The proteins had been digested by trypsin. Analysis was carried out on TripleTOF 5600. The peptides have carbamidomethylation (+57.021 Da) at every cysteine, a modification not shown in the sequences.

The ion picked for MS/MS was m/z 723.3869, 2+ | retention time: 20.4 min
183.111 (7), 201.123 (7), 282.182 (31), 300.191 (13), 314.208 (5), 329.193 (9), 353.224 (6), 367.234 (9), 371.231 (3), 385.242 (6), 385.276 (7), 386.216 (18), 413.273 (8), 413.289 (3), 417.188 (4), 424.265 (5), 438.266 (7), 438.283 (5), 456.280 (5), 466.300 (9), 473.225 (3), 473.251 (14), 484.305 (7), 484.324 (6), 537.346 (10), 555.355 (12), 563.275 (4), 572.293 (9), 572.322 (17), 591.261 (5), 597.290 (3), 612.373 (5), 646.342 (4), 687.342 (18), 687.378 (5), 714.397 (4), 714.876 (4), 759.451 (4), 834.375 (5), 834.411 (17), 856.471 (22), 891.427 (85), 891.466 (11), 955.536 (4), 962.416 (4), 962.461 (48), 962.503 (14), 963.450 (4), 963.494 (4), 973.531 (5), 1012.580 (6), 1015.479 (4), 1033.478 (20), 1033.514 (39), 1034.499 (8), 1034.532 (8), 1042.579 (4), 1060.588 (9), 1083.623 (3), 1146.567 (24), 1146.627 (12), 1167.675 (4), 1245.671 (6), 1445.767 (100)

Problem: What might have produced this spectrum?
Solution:
- VTVIAAGFDVSGPGR: high

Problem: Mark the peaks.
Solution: 183.111 [b2-H2O]; 201.123 [b2]; 282.182 [b3-H2O]; 300.191 [b3]; 314.208 [TVI internal]; 329.193 [y3]; 385.242 [TVIA internal]; 385.276 [a4]; 386.216 [y4]; 413.273 [b4]; 466.300 [b5-H2O]; 473.225 [y10-NH3^2]; 473.251 [y5]; 484.305 [b5]; 537.346 [b6-H2O]; 555.355 [b6]; 572.322 [y6]; 612.373 [b7]; 687.342 [y7]; 714.397 [prec-H2O^2]; 714.876 [prec-NH3^2]; 759.451 [b8]; 834.411 [y8]; 856.471 [b9-H2O]; 891.427 [y9]; 955.536 [b10-H2O]; 962.461 [y10]; 963.450 [y10 iso1]; 973.531 [b10]; 1015.479 [y11-H2O]; 1033.514 [y11]; 1034.532 [y11 iso1]; 1042.579 [b11-H2O]; 1060.588 [b11]; 1146.567 [y12]; 1245.671 [y13]; 1445.767 [prec]

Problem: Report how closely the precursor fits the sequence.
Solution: The calculated value is m/z 723.3910, and the resulting error is -5.7 ppm.